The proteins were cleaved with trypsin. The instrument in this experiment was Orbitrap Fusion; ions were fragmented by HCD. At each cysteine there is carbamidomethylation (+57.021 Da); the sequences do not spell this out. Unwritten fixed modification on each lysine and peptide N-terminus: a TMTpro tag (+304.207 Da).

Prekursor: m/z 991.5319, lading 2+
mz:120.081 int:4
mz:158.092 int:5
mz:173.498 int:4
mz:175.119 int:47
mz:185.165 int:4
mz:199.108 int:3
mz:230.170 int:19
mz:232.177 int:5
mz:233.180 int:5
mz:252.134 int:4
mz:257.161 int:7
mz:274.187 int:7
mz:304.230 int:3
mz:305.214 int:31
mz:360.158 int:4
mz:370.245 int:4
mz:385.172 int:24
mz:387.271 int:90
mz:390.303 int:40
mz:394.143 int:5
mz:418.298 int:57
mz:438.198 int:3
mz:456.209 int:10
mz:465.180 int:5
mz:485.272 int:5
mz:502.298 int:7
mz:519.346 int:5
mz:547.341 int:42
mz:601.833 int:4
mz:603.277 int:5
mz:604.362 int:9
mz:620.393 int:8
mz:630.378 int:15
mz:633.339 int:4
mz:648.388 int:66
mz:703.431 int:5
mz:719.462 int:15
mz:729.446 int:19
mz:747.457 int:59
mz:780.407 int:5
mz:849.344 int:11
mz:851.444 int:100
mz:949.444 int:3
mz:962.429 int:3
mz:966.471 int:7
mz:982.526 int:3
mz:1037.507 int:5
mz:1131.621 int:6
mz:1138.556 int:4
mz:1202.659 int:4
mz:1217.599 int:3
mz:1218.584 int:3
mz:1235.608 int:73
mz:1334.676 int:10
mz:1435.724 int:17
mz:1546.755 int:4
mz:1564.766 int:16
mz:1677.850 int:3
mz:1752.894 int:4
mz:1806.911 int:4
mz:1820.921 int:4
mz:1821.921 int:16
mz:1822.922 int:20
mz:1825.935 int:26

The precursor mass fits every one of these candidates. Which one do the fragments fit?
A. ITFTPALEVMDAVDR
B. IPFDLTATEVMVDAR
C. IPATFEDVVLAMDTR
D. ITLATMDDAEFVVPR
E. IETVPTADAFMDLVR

E, which is IETVPTADAFMDLVR. A count of matched b and y ions gives 4 for A, 3 for B, 3 for C, 4 for D and 20 for E.

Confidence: 0.99
Matched peaks:
imm F 120.081
y1-17 158.092
y1 175.119
internal PT 199.108
y2-17 257.161
y2 274.187
cleaved tag 305.214
internal MDL 360.158
y3-17 370.245
internal PTAD 385.172
y3 387.271
a1 390.303
internal FMD 394.143
b1 418.298
internal PTADA 456.209
internal DAFM 465.180
y4-17 485.272
y4 502.298
a2 519.346
b2 547.341
internal PTADAF 603.277
a3 620.393
b3-18 630.378
y5 633.339
b3 648.388
a4 719.462
b4-18 729.446
b4 747.457
y6 780.407
y7 851.444
y8-17 949.444
y8 966.471
prec-18^2 982.526
y9 1037.507
b8 1131.621
y10 1138.556
b9 1202.659
y11-18 1217.599
y11-17 1218.584
y11 1235.608
y12 1334.676
y13 1435.724
y14-18 1546.755
y14 1564.766